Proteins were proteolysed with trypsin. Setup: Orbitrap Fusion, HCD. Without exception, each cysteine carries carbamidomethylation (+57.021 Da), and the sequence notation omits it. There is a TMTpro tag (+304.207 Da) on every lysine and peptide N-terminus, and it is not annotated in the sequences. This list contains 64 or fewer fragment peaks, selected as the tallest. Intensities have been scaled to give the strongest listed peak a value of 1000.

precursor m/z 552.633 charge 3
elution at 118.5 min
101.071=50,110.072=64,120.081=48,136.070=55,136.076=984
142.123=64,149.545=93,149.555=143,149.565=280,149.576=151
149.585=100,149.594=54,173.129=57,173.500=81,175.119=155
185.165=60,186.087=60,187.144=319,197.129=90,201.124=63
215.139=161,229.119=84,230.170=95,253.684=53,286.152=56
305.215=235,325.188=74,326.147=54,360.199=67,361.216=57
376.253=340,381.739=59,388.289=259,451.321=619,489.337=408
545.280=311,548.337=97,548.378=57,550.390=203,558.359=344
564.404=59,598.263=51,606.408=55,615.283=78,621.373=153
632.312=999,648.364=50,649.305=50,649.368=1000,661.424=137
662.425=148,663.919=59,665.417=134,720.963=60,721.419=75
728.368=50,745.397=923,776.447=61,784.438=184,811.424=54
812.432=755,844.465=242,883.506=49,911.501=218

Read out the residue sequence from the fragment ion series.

Precursor at m/z 552.633 and 3+, hence neutral mass 1654.877 Da.

Stepping through the y ions from the C-terminus, beginning from water plus a proton (19.018):
y1 175.119: +156.101 = R
y3 360.199: +185.080 = a gap that fits A + N, or G + Q (order open)
y5 545.280: +185.081 = a gap that fits A + N, or G + Q (order open)
y6 632.312: +87.032 = S
y7 745.397: +113.085 = L/I
y8 844.465: +99.068 = V
From the final y ion to the whole peptide (MH+): 811.42 = an unresolved gap

b ladder as read from the N-terminus, with a proton (1.007) as the base:
b1 376.253: +375.246 = A with the terminal +304.21
b2 489.337: +113.084 = L/I
b3 649.368: +160.031 = C(+57.02)
b4 812.432: +163.064 = Y
b5 911.501: +99.069 = V

From these steps alone: ALCYVLS[gap 185.081][gap 185.080]R. Leu and Ile weigh the same, so both are written L.

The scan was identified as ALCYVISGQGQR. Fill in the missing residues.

- GQ: calculated 185.080, observed 185.081
- GQ: calculated 185.080, observed 185.080
Its calculated mass is 1654.879 Da, and the precursor gives 1654.877.

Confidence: secure
Interpreted peaks: b3+ at 649.368, y6+ at 632.312, immonium Y at 136.076, y7+ at 745.397, b4+ at 812.432, b2+ at 489.337, b1+ at 376.253, y5+ at 545.280, y8+ at 844.465, tag ion at 305.215, b5+ at 911.501, a4+ at 784.438, y1+ at 175.119, a3+ at 621.373, y6-NH3+ at 615.283, y3+ at 360.199, int. IS at 201.124, int. GQ at 186.087, int. IS-CO at 173.129, y2-NH3+ at 286.152, y7-NH3+ at 728.368, immonium Q at 101.071, a5+ at 883.506